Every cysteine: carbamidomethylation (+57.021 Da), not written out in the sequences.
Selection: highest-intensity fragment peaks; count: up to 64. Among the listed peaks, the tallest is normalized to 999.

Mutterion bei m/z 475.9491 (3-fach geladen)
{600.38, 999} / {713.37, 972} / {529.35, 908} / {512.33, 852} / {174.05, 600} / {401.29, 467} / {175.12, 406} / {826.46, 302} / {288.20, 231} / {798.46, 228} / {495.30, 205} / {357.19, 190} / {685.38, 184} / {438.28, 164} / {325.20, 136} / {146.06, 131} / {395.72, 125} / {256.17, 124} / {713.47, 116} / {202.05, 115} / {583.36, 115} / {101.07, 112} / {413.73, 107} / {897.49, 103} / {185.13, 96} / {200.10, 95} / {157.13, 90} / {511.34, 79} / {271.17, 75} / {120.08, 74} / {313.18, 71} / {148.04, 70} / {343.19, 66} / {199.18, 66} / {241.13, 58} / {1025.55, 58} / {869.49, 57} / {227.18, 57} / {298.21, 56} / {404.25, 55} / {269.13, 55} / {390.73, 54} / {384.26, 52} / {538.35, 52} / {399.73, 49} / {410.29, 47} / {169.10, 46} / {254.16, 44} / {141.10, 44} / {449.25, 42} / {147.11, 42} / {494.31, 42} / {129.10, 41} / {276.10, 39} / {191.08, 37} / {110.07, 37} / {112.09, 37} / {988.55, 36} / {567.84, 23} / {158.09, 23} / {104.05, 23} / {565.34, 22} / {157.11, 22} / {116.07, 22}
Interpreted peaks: 101.07 imm. Q, 112.09 imm. R-NH3, 141.10 PA-CO internal, 157.11 y(1)-H2O+, 157.13 AL-CO internal, 158.09 y(1)-NH3+, 169.10 PA internal, 175.12 y(1)+, 185.13 AL internal, 199.18 LL-CO internal, 200.10 AQ internal, 227.18 LL internal, 254.16 b(2)+, 271.17 y(2)-NH3+, 276.10 GW(diox) internal, 288.20 y(2)+, 313.18 LAQ internal, 325.20 b(3)+, 357.19 b(6)++, 384.26 y(3)-NH3+, 401.29 y(3)+, 410.29 a(4)+, 413.73 b(7)++, 438.28 b(4)+, 449.25 b(8)++, 495.30 b(5)+, 511.34 y(4)-H2O+, 529.35 y(4)+, 583.36 y(5)-NH3+, 600.38 y(5)+, 685.38 a(6)+, 713.37 b(6)+, 713.47 y(6)+, 798.46 a(7)+, 826.46 b(7)+, 869.49 a(8)+, 897.49 b(8)+, 988.55 y(8)+, 1025.55 b(9)+
Hits:
1. RPALGW(diox)LAQLLR (prob. 90%)
Modifications: dioxidation on W6; Formula: C65H108N20O16; Calculated mass: 1424.8252 Da; Mass error: +0.2 ppm; Intensity explained: 72%; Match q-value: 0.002; Stretches of unproven order: R1-P2

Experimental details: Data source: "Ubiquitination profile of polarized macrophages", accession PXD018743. Species sampled: Mus musculus. The sample: material: macrophages; treatment: interleukin-4; extract: K-ε-GG ubiquitin remnant peptide enrichment. The digesting enzyme was trypsin. Run on Q Exactive, fragmented with HCD.